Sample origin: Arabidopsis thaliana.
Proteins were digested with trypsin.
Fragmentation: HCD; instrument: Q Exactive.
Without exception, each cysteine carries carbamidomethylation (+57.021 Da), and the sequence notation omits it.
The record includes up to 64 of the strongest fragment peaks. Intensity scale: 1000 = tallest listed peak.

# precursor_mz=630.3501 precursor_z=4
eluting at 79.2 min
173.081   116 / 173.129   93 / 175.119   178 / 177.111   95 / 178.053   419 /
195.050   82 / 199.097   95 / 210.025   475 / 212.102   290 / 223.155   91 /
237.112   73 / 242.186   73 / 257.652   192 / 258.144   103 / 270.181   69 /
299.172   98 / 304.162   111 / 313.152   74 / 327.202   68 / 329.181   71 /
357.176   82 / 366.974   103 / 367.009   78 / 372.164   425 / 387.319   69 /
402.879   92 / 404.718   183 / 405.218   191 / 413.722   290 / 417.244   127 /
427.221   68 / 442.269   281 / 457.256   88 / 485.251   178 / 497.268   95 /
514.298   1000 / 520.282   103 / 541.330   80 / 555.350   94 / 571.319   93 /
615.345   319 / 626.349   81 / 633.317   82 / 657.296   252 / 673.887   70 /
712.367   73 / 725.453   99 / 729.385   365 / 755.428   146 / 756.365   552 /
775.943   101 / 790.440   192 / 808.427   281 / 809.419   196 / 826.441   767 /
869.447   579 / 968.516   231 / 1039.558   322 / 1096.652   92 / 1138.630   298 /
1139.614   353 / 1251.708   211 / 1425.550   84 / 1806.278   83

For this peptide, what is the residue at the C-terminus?
Arginine (R).

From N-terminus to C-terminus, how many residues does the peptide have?
It contains 23 residues.

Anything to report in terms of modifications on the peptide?
None.

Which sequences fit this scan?
- YAHIGDVIVAVIKEAIPNTPLER (90%)

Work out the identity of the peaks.
514.298 y4 | 826.441 y7 | 869.447 b8 | 756.365 b7 | 372.164 b3 | 729.385 y6 | 1139.614 y10 | 1039.558 b10 | 615.345 y5 | 1138.630 b11 | 212.102 int(PN) | 413.722 y7²⁺ | 808.427 y7-H2O | 657.296 b6 | 968.516 b9 | 1251.708 b12 | 809.419 y7-NH3 | 257.652 y4²⁺ | 790.440 b15²⁺ | 405.218 y7-NH3²⁺ | 404.718 y7-H2O²⁺ | 485.251 b4 | 175.119 y1 | 417.244 y3 | 304.162 y2 | 520.282 b10²⁺ | 258.144 int(KE) | 775.943 y14²⁺ | 299.172 y5-H2O²⁺ | 497.268 y4-NH3 | 457.256 a4 | 626.349 b12²⁺ | 313.152 int(PNT) | 712.367 y6-NH3 | 242.186 int(IK) | 329.181 int(KEA) | 270.181 int(VAV)

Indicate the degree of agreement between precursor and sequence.
The deviation from the calculated m/z of 630.3562 is -9.6 ppm.